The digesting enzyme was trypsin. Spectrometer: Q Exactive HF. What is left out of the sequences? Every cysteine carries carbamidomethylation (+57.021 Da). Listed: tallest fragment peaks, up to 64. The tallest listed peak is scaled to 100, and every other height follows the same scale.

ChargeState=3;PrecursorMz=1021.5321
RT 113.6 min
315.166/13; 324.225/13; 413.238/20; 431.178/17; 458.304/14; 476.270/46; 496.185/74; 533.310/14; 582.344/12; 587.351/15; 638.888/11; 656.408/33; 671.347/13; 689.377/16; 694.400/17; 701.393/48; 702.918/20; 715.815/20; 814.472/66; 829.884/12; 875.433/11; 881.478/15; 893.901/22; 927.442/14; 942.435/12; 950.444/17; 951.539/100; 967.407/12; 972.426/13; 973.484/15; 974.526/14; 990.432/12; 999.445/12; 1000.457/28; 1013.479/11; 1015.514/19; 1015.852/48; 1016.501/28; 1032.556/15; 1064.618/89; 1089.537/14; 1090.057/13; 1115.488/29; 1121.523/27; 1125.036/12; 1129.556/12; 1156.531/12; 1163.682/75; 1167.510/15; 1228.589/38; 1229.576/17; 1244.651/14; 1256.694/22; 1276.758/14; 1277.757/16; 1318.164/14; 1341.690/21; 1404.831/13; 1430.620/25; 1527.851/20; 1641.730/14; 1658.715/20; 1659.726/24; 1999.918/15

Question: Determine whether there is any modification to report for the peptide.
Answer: No modifications to list.

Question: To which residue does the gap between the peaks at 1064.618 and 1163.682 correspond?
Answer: The gap comes to 99.064. The residue that fits is valine (V), residue mass 99.068.

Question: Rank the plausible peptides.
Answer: KGELTNNQDDISDLDQIVLHLNEVAIR
Certainty: 99%

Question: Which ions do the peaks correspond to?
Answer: 315.166 b3, 413.238 EVAI internal, 431.178 DDIS internal, 458.304 y4, 476.270 y8^2, 582.344 y10^2, 587.351 y5, 638.888 y11^2, 694.400 y12-NH3^2, 701.393 y6, 702.918 y12^2, 715.815 b13^2, 814.472 y7, 829.884 b15^2, 893.901 b16^2, 950.444 b17^2, 951.539 y8, 974.526 y17^2, 1000.457 b9, 1015.514 p-H2O^3, 1015.852 p-NH3^3, 1064.618 y9, 1115.488 b10, 1125.036 b20^2, 1163.682 y10, 1228.589 b11, 1276.758 y11, 1277.757 y11+i, 1318.164 y23^2, 1404.831 y12, 1430.620 b13, 1641.730 b15-NH3, 1658.715 b15, 1659.726 b15+i

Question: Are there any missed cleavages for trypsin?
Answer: 1 found, after K1.